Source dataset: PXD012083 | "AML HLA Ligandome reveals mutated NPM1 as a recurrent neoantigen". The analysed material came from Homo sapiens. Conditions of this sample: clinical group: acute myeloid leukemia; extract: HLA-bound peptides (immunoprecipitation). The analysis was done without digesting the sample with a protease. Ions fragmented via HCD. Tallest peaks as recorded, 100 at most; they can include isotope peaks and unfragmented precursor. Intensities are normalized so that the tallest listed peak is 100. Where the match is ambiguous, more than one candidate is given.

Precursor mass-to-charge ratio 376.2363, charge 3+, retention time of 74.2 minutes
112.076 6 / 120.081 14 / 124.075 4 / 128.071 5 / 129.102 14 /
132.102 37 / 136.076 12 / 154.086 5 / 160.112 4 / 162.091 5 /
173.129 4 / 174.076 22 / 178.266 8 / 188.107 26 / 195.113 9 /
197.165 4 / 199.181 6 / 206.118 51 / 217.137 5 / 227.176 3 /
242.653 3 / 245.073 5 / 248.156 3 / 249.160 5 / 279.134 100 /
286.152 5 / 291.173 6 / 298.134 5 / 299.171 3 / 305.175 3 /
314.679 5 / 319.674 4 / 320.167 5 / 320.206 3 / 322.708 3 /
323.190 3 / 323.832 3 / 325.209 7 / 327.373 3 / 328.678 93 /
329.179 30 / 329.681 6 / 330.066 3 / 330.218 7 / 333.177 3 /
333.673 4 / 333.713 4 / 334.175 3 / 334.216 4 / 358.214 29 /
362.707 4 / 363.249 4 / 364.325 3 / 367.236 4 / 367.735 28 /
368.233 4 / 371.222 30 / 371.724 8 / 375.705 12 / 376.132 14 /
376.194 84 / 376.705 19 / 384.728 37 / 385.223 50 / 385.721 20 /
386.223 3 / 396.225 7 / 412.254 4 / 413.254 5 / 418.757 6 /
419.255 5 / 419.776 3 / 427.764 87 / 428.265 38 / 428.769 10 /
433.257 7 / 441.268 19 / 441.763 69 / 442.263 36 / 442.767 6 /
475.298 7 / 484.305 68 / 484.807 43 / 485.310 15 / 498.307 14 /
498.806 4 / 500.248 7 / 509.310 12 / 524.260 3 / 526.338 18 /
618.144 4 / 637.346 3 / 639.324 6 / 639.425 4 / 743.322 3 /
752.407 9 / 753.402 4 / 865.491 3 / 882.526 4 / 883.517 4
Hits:
1. ERVDRIILL	0.98
Formula: C50H91N15O14
Theoretical neutral mass: 1125.6870 Da
Error: +0.1 ppm
Bond coverage: 6 of 8
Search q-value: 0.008
Annotation: y1 (132.102); y2-H2O (227.176); b2 (286.152); b5-H2O++ (319.674); b5-NH3++ (320.167); b5++ (328.678); b5++ isotope (329.179); b5++ 2nd isotope (329.681); b3 (385.223); b3 isotope (386.223); b7++ (441.763); b7++ isotope (442.263); b7++ 2nd isotope (442.767); b8++ (498.307); b8++ isotope (498.806); b4 (500.248); b5-NH3 (639.324); b6-NH3 (752.407); b7-NH3 (865.491); b7 (882.526)